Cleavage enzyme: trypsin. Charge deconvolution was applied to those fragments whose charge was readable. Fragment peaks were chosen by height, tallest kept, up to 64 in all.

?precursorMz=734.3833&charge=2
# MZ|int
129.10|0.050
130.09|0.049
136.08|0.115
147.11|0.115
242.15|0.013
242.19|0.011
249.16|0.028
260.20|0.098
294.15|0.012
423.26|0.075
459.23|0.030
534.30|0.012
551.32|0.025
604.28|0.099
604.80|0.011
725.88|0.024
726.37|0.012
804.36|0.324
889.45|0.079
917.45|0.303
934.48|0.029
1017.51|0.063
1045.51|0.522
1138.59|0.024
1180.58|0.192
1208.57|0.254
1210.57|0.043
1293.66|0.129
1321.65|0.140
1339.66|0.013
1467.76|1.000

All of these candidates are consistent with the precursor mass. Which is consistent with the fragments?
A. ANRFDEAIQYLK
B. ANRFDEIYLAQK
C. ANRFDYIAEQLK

ANRFDEAIQYLK, labeled A. Counting the matched b and y ions gives 12 for A, 3 for B and 6 for C.

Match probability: 0.99
Labelled peaks: y(1)-H2O (129.10) | y(1)-NH3 (130.09) | Y immonium (136.08) | y(1) (147.11) | internal IQ (242.15) | y(2)-H2O (242.19) | y(2) (260.20) | y(3) (423.26) | b(8) 2+ (459.23) | y(4)-NH3 (534.30) | y(4) (551.32) | b(5) (604.28) | b(10) 2+ (604.80) | precursor-NH3 2+ (725.88) | b(7) (804.36) | a(8) (889.45) | b(8) (917.45) | a(9) (1017.51) | b(9) (1045.51) | a(10) (1180.58) | b(10) (1208.57) | a(11) (1293.66) | b(11) (1321.65) | precursor (1467.76)